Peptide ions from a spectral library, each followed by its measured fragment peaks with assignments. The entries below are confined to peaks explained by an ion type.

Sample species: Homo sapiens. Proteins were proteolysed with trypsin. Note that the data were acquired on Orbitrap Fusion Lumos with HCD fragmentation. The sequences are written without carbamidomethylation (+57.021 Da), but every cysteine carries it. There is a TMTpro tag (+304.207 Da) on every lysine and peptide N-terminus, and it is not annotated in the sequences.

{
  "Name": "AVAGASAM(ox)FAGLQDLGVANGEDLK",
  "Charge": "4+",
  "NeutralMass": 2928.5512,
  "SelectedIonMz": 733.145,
  "ms2": [[120.0809, 107, "Imm-F"], [243.1087, 40, "internal-ANG"], [244.0927, 121, "internal-QD"], [267.1162, 63, "internal-M(ox)F-CO"], [276.1342, 47, "internal-FAG"], [286.1397, 53, "internal-DLG"], [295.1110, 59, "internal-M(ox)F"], [302.0983, 57, "internal-GED"], [305.2143, 54, "intact tag"], [357.1768, 91, "internal-LQD"], [366.1483, 57, "internal-AM(ox)F"], [376.2519, 103, "b1"], [414.1983, 110, "internal-GLQD"], [451.3203, 999, "y1"], [475.3202, 197, "b2"], [546.3574, 217, "b3"], [564.4044, 440, "y2"], [603.3790, 235, "b4"], [674.4161, 354, "b5"], [679.4312, 496, "y3"], [743.4376, 217, "b6-H2O"], [761.4482, 205, "b6"], [808.4734, 108, "y4"], [814.4744, 110, "b7-H2O"], [832.4854, 267, "b7"], [865.4948, 301, "y5"], [962.5129, 71, "y6-NH3"], [979.5277, 446, "b8"], [1032.5643, 50, "y7-H2O"], [1033.5516, 86, "y7-NH3"], [1050.5752, 225, "y7"], [1126.5876, 76, "b9"], [1189.6406, 53, "y9-NH3"], [1197.6246, 122, "b10"], [1206.6652, 116, "y9"], [1254.6466, 67, "b11"], [1367.7292, 44, "b12"], [1368.7319, 45, "b12 M+1"]]
}
Confidence: near certain, 99%

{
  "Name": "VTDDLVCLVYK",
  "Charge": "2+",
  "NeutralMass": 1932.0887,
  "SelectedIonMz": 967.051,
  "ms2": [[305.2148, 300, "intact tag"], [376.2885, 276, "a1"], [404.2834, 531, "b1"], [451.3202, 999, "y1"], [614.3841, 961, "y2"], [620.3579, 388, "b3"], [713.4548, 361, "y3"], [735.3854, 931, "b4"], [826.5377, 249, "y4"], [848.4676, 918, "b5"], [919.5427, 235, "a6"], [947.5345, 618, "b6"], [986.5649, 620, "y5"], [1085.6371, 261, "y6"], [1107.5687, 470, "b7"], [1192.6531, 185, "a8"], [1198.7130, 268, "y7"], [1220.6490, 568, "b8"], [1319.7192, 765, "b9"], [1482.7858, 290, "b10"], [1529.8224, 209, "y10"]]
}
Confidence: near certain, 99%